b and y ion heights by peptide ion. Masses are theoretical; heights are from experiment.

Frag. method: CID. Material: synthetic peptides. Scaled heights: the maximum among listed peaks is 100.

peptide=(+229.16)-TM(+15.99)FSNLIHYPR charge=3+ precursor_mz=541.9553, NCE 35
[175.119, 3%] y1+
[272.172, 9%] y2+
[286.651, 28%] y4++
[343.193, 12%] y5++
[399.735, 16%] y6++
[435.235, 31%] y3+
[456.756, 6%] y7++
[478.253, 9%] b2+
[500.272, 3%] y8++
[572.294, 100%] y4+
[573.806, 38%] y9++
[595.315, 22%] b8++
[625.322, 12%] b3+
[676.847, 9%] b9++
[685.378, 31%] y5+
[712.354, 3%] b4+
[725.374, 6%] b10++
[798.462, 6%] y6+
[826.397, 25%] b5+
[912.505, 3%] y7+
[939.481, 22%] b6+
[1052.565, 12%] b7+

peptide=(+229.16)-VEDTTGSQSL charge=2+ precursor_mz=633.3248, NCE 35
[219.134, 33%] y2+
[329.239, 10%] b1+
[347.193, 14%] y3+
[434.225, 5%] y4+
[458.281, 10%] b2+
[491.246, 19%] y5+
[573.308, 10%] b3+
[592.294, 24%] y6+
[674.356, 33%] b4+
[775.404, 43%] b5+
[808.368, 5%] y8+
[832.425, 29%] b6+
[919.457, 38%] b7+
[1047.516, 100%] b8+

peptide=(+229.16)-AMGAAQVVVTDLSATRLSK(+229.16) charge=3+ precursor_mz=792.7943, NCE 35
[301.207, 15%] b1+
[366.750, 1%] y4++
[376.276, 41%] y1+
[417.274, 3%] y5++
[432.248, 12%] b2+
[452.793, 3%] y6++
[463.308, 18%] y2+
[489.269, 18%] b3+
[496.309, 4%] y7++
[552.851, 86%] y8++
[560.306, 31%] b4+
[576.392, 22%] y3+
[610.364, 5%] y9++
[631.344, 18%] b5+
[660.888, 8%] y10++
[710.422, 21%] y11++
[732.493, 22%] y4+
[759.402, 77%] b6+
[759.956, 100%] y12++
[809.490, 28%] y13++
[833.541, 8%] y5+
[858.471, 35%] b7+
[873.520, 19%] y14++
[900.996, 13%] b16++
[904.578, 8%] y6+
[909.038, 24%] y15++
[944.557, 21%] y16++
[957.539, 31%] b8+
[973.068, 47%] y17++
[991.610, 13%] y7+
[1001.054, 44%] b18++
[1038.588, 44%] y18++
[1056.607, 17%] b9+
[1104.694, 15%] y8+
[1157.655, 3%] b10+
[1219.721, 8%] y9+
[1272.682, 27%] b11+
[1320.768, 12%] y10+
[1385.766, 3%] b12+
[1419.837, 10%] y11+
[1518.905, 9%] y12+
[1617.974, 3%] y13+

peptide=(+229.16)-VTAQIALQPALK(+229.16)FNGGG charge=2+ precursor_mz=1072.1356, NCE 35
[329.239, 3%] b1+
[430.286, 7%] b2+
[501.323, 9%] b3+
[545.316, 1%] y9++
[629.382, 36%] b4+
[701.406, 1%] y12++
[742.466, 36%] b5+
[757.948, 1%] y13++
[808.451, 14%] y6+
[813.503, 51%] b6+
[847.042, 17%] b12++
[857.496, 2%] y15++
[908.020, 1%] y16++
[920.577, 16%] b13++
[921.536, 26%] y7+
[926.587, 44%] b7+
[977.598, 45%] b14++
[992.573, 6%] y8+
[1006.109, 12%] b15++
[1034.620, 22%] b16++
[1054.646, 63%] b8+
[1089.625, 100%] y9+
[1217.684, 22%] y10+
[1222.736, 2%] b10+
[1330.768, 17%] y11+
[1335.820, 3%] b11+
[1401.805, 31%] y12+
[1514.889, 9%] y13+
[1642.948, 4%] y14+
[1713.985, 2%] y15+
[1815.033, 5%] y16+

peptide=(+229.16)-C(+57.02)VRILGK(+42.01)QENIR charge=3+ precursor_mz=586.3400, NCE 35
[175.119, 7%] y1+
[288.203, 6%] y2+
[323.189, 9%] b3++
[379.731, 4%] b4++
[390.201, 7%] b1+
[402.246, 17%] y3+
[415.230, 4%] y6++
[436.273, 5%] b5++
[443.741, 2%] y7++
[464.784, 3%] b6++
[489.269, 8%] b2+
[500.283, 5%] y8++
[531.289, 12%] y4+
[549.836, 17%] b7++
[556.825, 5%] y9++
[613.866, 14%] b8++
[634.875, 6%] y10++
[659.347, 17%] y5+
[678.387, 47%] b9++
[684.410, 10%] y11++
[735.408, 100%] b10++
[758.454, 2%] b4+
[791.951, 28%] b11++
[829.453, 8%] y6+
[871.539, 3%] b5+
[886.474, 23%] y7+
[928.560, 9%] b6+
[999.558, 6%] y8+
[1098.666, 2%] b7+
[1112.642, 4%] y9+

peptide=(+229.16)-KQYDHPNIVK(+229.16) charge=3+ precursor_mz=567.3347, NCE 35
[188.642, 1%] y1++
[325.197, 15%] b3++
[351.739, 1%] y4++
[358.265, 2%] b1+
[376.276, 53%] y1+
[382.711, 2%] b4++
[400.266, 58%] y5++
[451.240, 100%] b5++
[468.795, 15%] y6++
[475.344, 79%] y2+
[486.324, 16%] b2+
[499.766, 10%] b6++
[526.309, 11%] y7++
[556.788, 34%] b7++
[588.428, 30%] y3+
[607.840, 4%] y8++
[613.330, 27%] b8++
[649.387, 11%] b3+
[662.864, 21%] b9++
[671.869, 6%] y9++
[702.471, 26%] y4+
[764.414, 74%] b4+
[799.524, 89%] y5+
[901.473, 67%] b5+
[936.583, 3%] y6+

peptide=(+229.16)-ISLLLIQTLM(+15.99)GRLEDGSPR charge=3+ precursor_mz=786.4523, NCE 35
[416.225, 100%] y4+
[531.252, 10%] y5+
[656.454, 10%] b4+
[769.539, 20%] b5+
[882.623, 20%] b6+
[914.052, 10%] b14++
[971.566, 70%] b15++
[1008.051, 20%] y18++
[1043.593, 10%] b17++

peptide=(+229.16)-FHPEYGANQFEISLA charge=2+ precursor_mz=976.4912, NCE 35
[377.239, 2%] b1+
[514.298, 14%] b2+
[516.261, 1%] b7++
[573.282, 2%] b8++
[611.350, 1%] b3+
[637.312, 13%] b9++
[679.366, 2%] y6+
[710.846, 17%] b10++
[740.393, 8%] b4+
[775.367, 100%] b11++
[788.376, 5%] y14++
[807.425, 4%] y7+
[831.909, 75%] b12++
[875.425, 46%] b13++
[903.456, 13%] b5+
[921.468, 4%] y8+
[931.967, 36%] b14++
[960.478, 8%] b6+
[1031.515, 6%] b7+
[1145.558, 4%] b8+
[1273.616, 5%] b9+
[1341.632, 2%] y12+
[1420.685, 4%] b10+
[1438.685, 4%] y13+
[1549.727, 2%] b11+

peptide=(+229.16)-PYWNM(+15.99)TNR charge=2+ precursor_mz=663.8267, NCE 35
[269.126, 1%] y4++
[289.162, 81%] y2+
[326.148, 1%] y5++
[327.223, 2%] b1+
[390.210, 18%] y3+
[419.187, 1%] y6++
[490.286, 61%] b2+
[500.719, 9%] y7++
[537.245, 8%] y4+
[651.288, 14%] y5+
[676.366, 36%] b3+
[790.409, 57%] b4+
[837.367, 27%] y6+
[937.444, 27%] b5+
[1000.431, 15%] y7+
[1038.492, 100%] b6+
[1152.535, 47%] b7+

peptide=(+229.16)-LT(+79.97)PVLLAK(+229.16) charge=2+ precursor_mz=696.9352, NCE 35
[343.254, 4%] b1+
[376.276, 5%] y1+
[447.313, 5%] y2+
[524.268, 17%] b2+
[525.812, 4%] y7++
[560.397, 6%] y3+
[673.481, 5%] y4+
[720.389, 2%] b4+
[833.474, 2%] b5+
[869.602, 100%] y6+
[946.558, 1%] b6+
[1017.595, 2%] b7+

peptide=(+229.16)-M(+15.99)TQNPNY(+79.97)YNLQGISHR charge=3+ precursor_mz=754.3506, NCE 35
[285.161, 1%] y5++
[312.178, 5%] y2+
[377.206, 10%] b1+
[399.210, 33%] y3+
[405.733, 3%] y7++
[462.754, 5%] y8++
[478.253, 4%] b2+
[512.294, 8%] y4+
[544.286, 16%] y9++
[569.315, 63%] y5+
[606.312, 21%] b3+
[665.801, 9%] y10++
[697.374, 52%] y6+
[720.355, 73%] b4+
[722.822, 100%] y11++
[771.348, 40%] y12++
[810.458, 18%] y7+
[817.408, 7%] b5+
[828.370, 15%] y13++
[892.399, 3%] y14++
[924.501, 22%] y8+
[931.451, 10%] b6+
[942.923, 18%] y15++
[1043.966, 23%] b15++
[1087.564, 20%] y9+
[1174.480, 17%] b7+
[1330.594, 5%] y10+
[1337.543, 5%] b8+
[1444.637, 1%] y11+
[1451.586, 3%] b9+
[1564.670, 4%] b10+

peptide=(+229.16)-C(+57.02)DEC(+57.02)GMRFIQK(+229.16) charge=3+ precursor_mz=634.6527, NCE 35
[376.276, 23%] y1+
[390.201, 7%] b1+
[460.798, 3%] y5++
[504.334, 30%] y2+
[505.228, 68%] b2+
[526.318, 3%] y6++
[554.829, 7%] y7++
[569.736, 23%] b7++
[617.418, 29%] y3+
[643.270, 3%] b8++
[699.365, 100%] y9++
[756.879, 12%] y10++
[763.841, 13%] b10++
[764.487, 33%] y4+
[794.301, 10%] b4+
[851.323, 14%] b5+
[982.363, 6%] b6+
[1268.681, 3%] y8+